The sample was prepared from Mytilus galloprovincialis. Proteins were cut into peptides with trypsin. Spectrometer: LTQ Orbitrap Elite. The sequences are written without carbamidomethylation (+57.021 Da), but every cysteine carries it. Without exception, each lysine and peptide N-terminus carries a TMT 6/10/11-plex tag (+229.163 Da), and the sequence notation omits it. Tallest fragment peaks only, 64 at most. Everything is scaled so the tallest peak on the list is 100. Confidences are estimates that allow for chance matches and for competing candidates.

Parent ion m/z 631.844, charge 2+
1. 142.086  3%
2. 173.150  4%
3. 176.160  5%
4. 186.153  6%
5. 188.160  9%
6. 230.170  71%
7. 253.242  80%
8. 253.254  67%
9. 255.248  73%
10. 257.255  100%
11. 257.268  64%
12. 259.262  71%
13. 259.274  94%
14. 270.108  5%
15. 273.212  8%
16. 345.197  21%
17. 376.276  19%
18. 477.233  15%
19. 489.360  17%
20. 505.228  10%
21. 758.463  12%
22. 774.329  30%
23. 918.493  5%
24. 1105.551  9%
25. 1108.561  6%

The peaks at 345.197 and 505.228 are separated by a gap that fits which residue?
They sit 160.031 apart, and that matches cysteine (C) with carbamidomethylation (residue mass 160.031).

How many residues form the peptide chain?
A total of 7 residues.

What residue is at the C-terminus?
It is lysine (K).

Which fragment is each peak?
376.276  y1
489.360  y2
758.463  y5
918.493  y6
345.197  b1
505.228  b2
774.329  b5
477.233  a2
230.170  intact tag

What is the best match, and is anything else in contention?
DCPGDLK (very likely, 95%)

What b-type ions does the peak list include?
b1, b2 and b5.

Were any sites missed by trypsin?
None present.